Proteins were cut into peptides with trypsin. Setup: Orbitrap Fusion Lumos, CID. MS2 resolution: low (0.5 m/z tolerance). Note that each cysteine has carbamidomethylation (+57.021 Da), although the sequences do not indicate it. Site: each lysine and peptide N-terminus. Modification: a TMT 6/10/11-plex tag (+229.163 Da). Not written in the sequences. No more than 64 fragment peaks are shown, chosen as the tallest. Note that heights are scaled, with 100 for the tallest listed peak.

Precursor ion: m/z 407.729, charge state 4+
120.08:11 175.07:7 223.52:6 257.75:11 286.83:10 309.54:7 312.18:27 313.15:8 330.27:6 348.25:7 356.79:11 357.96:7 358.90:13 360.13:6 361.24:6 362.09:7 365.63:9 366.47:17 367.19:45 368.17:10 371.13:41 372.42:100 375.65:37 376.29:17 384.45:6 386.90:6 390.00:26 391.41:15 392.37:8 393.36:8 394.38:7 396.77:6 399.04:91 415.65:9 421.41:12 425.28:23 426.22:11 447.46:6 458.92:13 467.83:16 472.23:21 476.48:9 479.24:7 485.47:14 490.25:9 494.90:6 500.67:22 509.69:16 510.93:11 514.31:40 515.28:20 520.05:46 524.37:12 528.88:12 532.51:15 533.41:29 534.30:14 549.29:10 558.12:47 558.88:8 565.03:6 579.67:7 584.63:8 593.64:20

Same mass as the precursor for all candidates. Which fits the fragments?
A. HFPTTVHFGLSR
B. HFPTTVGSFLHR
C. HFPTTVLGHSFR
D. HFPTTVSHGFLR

HFPTTVGSFLHR, choice B.

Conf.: 99%
Ions assigned: 120.08 -> F immonium; 175.07 -> y(1)+; 257.75 -> b(2)++; 312.18 -> y(2)+; 330.27 -> y(5)++; 356.79 -> b(4)++; 358.90 -> y(6)++; 367.19 -> b(1)+; 368.17 -> b(1)+ 13C; 372.42 -> y(10)+++; 425.28 -> y(3)+; 458.92 -> y(8)++; 485.47 -> b(7)++ or b(11)+++; 514.31 -> b(2)+; 520.05 -> b(8)-H2O++; 528.88 -> b(8)++; 558.12 -> y(10)++